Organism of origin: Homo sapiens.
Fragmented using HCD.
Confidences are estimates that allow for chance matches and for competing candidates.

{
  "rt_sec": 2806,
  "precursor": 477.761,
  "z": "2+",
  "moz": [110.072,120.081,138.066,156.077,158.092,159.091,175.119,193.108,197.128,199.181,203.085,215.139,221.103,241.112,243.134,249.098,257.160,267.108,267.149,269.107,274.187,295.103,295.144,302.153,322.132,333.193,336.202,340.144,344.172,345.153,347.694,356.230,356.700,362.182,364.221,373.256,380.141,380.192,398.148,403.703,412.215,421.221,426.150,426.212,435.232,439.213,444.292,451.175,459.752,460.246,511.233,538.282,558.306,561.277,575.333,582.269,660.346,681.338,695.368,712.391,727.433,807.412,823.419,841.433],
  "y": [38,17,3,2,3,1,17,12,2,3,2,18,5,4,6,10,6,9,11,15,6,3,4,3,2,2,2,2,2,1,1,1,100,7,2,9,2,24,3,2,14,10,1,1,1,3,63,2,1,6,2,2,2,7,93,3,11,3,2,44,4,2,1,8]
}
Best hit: LEHMAVVR 0.99
Mods: none
Formula: C41H71N13O11S
Calculated monoisotopic mass: 953.5117 Da
Intensity explained: 82%
Bonds covered: 7 of 7
Source protein: DNA-directed RNA polymerase III subunit RPC5 (POLR3E, Q9NVU0)
Protein positions: 386-393
Observed mass: 953.507 Da
Stretches of unproven order: none
Ions assigned: Imm-H at 110.072 | y1-NH3 at 158.092 | y1 at 175.119 | internal-MA at 203.085 | a2 at 215.139 | internal-HM-CO at 241.112 | b2 at 243.134 | internal-EH-H2O at 249.098 | y2-NH3 at 257.160 | internal-EH at 267.108 | internal-HM at 269.107 | y2 at 274.187 | internal-MAV at 302.153 | internal-HMA at 340.144 | y3-NH3 at 356.230 | y6++ at 356.700 | b3-H2O at 362.182 | y3 at 373.256 | internal-EHM-H2O at 380.141 | b3 at 380.192 | internal-EHM at 398.148 | y7-H2O++ at 412.215 | y7++ at 421.221 | internal-HMAV at 439.213 | y4 at 444.292 | b4 at 511.233 | y5-NH3 at 558.306 | y5 at 575.333 | b5 at 582.269 | b6 at 681.338 | y6-NH3 at 695.368 | y6 at 712.391 | y7-H2O at 823.419 | y7 at 841.433